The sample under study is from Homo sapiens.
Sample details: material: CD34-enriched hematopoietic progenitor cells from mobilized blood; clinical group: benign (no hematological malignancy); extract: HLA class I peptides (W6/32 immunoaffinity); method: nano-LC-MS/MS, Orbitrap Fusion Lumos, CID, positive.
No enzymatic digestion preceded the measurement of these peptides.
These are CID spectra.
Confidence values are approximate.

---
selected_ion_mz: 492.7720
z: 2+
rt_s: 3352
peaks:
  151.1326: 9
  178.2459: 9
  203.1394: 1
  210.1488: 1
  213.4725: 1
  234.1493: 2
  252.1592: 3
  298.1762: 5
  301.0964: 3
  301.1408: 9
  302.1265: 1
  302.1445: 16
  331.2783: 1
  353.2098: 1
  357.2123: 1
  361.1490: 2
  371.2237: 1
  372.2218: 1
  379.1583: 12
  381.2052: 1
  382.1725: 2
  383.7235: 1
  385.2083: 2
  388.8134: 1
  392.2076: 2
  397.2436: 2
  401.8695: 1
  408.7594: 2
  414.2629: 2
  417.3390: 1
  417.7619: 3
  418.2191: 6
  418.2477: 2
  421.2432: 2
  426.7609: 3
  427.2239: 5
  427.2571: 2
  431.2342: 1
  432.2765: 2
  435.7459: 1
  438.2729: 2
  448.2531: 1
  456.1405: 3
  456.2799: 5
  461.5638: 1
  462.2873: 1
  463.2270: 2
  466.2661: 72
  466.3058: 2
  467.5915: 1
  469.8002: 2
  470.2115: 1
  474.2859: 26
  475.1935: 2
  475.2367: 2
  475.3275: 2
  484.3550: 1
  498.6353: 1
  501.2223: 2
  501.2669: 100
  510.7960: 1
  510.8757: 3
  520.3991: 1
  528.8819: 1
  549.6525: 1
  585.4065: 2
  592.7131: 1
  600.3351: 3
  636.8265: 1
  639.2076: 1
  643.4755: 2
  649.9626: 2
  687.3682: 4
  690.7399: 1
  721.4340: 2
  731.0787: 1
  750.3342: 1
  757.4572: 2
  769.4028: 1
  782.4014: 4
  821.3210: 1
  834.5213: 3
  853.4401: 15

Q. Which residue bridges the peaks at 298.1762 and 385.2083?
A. The gap equals 87.0321 and corresponds to serine (S), which has a residue mass of 87.0320.

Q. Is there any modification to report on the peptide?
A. No, nothing to report.

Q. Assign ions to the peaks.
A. 203.14 y2; 298.18 b3; 357.21 a4; 385.21 b4; 397.24 PISV internal; 466.27 b5-H2O; 501.27 y6; 600.34 y7; 687.37 y8; 782.40 b9; 853.44 b10

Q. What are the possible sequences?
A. SPISVPGGSAL (99%)

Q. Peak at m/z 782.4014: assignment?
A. m/z 782.4014 is labelled b9, which refers to the first 9 residues (SPISVPGGS), charge 1+.

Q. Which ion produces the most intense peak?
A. The peak at m/z 501.2669 belongs to y6, i.e. the last 6 residues (PGGSAL), charge 1+.

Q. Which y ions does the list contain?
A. y2, y6, y7 and y8.

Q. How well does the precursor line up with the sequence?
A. +0.7 ppm, based on a calculated m/z of 492.7717.